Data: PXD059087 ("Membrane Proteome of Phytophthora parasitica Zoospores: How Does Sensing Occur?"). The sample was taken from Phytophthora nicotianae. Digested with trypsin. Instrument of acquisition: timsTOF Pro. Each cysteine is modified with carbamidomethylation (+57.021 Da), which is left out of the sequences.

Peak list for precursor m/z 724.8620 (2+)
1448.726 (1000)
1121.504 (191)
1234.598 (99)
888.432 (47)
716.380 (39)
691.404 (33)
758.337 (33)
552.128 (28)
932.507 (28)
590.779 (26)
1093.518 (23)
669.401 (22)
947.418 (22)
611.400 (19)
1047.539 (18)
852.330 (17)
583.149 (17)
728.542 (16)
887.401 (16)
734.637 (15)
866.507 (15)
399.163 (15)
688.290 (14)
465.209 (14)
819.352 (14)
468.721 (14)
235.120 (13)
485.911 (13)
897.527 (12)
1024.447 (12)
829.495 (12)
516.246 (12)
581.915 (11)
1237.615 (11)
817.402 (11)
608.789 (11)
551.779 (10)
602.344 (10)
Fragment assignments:
| m/z | ion |
|---|---|
| 608.789 | y10-H2O^2 |
| 758.337 | y6 |
| 887.401 | y7 |
| 1024.447 | y8 |
| 1121.504 | y9 |
| 1234.598 | y10 |
| 1448.726 | parent |
Match: LTLPHEYAYGER (90%)
Formula: C66H97N17O20
Mass error: -0.1 ppm
Bonds covered: 5 of 11
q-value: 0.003
Source protein: peptidylprolyl isomerase (AM587_10003636, W2JKM9)
Organism: Phytophthora nicotianae
Observed mass: 1447.709 Da